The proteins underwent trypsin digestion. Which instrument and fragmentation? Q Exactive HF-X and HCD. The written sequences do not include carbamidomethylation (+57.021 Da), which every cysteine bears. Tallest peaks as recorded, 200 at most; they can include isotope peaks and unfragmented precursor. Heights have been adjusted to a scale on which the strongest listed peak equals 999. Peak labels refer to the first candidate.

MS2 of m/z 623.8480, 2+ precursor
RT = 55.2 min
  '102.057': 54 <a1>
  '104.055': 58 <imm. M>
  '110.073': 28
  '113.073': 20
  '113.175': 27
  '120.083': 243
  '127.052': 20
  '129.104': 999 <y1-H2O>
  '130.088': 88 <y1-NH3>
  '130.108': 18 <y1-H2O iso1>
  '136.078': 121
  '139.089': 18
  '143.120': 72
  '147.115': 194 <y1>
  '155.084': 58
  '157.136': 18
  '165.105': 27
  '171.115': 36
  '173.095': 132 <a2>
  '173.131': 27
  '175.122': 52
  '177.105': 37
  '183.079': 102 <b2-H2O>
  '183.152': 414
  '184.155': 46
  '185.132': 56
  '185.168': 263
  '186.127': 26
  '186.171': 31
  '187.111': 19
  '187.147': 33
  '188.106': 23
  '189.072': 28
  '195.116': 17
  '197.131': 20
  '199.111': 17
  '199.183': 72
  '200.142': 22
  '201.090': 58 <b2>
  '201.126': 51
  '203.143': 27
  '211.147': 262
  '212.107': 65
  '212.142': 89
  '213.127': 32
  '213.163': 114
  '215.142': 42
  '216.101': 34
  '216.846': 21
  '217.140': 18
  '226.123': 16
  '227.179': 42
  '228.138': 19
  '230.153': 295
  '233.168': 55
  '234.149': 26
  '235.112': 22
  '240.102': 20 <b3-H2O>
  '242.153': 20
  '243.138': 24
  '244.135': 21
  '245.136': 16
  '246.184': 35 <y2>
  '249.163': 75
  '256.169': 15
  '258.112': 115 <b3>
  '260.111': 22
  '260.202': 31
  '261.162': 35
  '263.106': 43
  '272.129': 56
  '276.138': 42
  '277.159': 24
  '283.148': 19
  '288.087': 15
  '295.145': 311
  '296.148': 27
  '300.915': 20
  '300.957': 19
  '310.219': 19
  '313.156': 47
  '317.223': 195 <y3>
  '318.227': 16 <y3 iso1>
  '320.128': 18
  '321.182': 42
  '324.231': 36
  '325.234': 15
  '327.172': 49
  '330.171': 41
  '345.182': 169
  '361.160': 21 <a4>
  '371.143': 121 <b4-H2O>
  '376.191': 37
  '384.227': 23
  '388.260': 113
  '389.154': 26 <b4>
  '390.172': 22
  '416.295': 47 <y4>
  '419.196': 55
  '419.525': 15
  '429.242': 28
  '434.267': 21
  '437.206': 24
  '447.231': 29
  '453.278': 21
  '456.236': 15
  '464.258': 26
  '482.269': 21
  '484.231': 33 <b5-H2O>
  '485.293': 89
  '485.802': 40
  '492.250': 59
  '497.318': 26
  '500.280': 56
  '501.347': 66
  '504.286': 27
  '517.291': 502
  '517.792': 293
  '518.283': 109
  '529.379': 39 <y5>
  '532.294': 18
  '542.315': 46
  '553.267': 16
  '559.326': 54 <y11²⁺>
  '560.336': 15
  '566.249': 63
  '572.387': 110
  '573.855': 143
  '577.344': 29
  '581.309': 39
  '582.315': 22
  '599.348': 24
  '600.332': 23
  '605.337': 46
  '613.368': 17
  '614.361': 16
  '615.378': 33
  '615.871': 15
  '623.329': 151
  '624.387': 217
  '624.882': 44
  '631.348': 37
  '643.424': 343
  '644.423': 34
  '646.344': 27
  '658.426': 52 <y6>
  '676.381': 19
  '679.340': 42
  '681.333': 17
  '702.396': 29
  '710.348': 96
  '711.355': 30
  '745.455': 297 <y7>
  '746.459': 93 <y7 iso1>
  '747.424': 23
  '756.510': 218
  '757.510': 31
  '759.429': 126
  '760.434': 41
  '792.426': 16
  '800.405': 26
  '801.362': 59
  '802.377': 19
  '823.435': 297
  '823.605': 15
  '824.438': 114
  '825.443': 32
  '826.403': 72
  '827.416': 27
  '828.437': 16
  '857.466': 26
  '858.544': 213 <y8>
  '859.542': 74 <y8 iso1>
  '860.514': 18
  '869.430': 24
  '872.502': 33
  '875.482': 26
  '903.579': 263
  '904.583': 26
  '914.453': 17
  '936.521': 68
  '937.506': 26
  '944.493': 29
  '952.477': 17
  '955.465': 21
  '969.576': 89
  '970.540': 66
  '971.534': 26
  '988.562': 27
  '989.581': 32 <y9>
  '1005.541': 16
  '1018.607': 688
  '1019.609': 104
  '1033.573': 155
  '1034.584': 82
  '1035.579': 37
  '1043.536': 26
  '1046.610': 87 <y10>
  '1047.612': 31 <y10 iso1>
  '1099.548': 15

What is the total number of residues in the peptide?
Residues: 12.

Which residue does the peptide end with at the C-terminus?
K, that is, lysine.

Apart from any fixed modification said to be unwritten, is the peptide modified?
Modifications to report: none.

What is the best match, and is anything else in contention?
EAGMLSELVAVK (prob. 99%)
Likely also present: TKDFIAALAGLK (2+, m/z 624.38): 230.15 [b2], 260.20 [y2], 345.18 [b3], 388.26 [y4], 492.25 [b4], 501.35 [y5], 572.39 [y6], 605.34 [b5], 643.42 [y7], 676.38 [b6], 756.51 [y8], 903.58 [y9], 988.56 [b10], 1018.61 [y10]